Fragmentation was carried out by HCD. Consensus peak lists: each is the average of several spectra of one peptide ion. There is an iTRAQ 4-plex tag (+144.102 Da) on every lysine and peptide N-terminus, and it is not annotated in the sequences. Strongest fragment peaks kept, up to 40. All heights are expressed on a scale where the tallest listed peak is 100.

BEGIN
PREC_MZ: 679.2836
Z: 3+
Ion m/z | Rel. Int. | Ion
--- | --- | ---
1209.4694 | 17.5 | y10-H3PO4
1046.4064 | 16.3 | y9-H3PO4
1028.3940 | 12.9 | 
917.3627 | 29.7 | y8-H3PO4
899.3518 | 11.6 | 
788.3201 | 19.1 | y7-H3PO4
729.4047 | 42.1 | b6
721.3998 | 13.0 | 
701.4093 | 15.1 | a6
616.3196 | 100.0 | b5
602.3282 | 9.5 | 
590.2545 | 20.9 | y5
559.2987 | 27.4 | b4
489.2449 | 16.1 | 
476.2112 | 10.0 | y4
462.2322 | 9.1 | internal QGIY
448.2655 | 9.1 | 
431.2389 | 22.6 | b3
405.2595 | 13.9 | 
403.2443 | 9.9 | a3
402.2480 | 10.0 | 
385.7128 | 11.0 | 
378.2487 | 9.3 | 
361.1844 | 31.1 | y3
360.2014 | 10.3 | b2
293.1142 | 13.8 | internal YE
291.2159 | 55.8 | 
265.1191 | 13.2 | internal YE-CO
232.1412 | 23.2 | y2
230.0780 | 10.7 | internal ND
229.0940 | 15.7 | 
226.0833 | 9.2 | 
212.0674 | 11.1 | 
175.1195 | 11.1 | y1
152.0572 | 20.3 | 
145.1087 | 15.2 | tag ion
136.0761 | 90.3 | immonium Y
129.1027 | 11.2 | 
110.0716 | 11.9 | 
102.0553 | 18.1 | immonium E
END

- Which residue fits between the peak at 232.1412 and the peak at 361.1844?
  Measured gap 129.0432 versus residue mass 129.0426: a match to glutamate (E).

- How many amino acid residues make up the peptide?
  A total of 16 residues.

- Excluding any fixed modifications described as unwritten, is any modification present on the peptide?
  Yes. Modification entry: phosphorylation on S10.

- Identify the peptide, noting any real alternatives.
  TNAQGIYEES[Phospho]ENDEGR, 99%

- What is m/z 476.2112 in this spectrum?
  m/z 476.2112 corresponds to y4, i.e. the last 4 residues (DEGR), charge 1+.